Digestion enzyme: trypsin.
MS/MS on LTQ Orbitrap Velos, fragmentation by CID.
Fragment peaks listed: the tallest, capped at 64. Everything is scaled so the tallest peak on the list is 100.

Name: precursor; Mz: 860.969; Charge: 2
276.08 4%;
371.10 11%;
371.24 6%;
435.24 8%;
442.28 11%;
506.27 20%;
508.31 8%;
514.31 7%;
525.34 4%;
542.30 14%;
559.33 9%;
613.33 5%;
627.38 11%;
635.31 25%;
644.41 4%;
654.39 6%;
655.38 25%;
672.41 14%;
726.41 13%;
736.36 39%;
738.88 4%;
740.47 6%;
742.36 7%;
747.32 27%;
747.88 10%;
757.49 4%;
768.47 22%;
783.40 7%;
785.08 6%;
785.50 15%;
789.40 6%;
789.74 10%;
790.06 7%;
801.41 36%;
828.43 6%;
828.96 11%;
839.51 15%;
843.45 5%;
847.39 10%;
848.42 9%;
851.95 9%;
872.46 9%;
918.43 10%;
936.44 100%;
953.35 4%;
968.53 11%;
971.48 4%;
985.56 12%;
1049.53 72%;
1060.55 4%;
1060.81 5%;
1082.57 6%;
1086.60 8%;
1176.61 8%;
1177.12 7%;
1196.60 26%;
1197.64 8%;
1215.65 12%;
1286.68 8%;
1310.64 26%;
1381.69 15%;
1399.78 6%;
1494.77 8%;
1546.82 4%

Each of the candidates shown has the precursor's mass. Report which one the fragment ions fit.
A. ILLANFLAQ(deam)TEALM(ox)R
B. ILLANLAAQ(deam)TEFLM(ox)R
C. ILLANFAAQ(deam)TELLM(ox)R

ILLANFLAQ(deam)TEALM(ox)R, labeled A. b and y ions matched to peaks: 20 for A, 10 for B and 12 for C.

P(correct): 0.98
Marked peaks: {"y8": 936.44, "y9": 1049.53, "y6": 736.36, "y7-CH4SO": 801.41, "y11": 1310.64, "y10": 1196.60, "y5": 635.31, "b6-NH3": 655.38, "b7-NH3": 768.47, "y4": 506.27, "y12": 1381.69, "b7": 785.50, "b8-NH3": 839.51, "b6": 672.41, "b9": 985.56, "b11": 1215.65, "y4-CH4SO": 442.28, "b9-NH3": 968.53, "y8-H2O": 918.43, "y13(2+)": 747.88, "y7-H2O": 847.39, "p-H2O(2+)": 851.95, "y13": 1494.77, "b11-H2O": 1197.64, "b10": 1086.60, "y3": 435.24, "b12": 1286.68, "b5-NH3": 508.31, "b6-H2O": 654.39, "b13": 1399.78, "y13-H2O(2+)": 738.88, "b14": 1546.82, "a6": 644.41, "b5": 525.34, "a7": 757.49}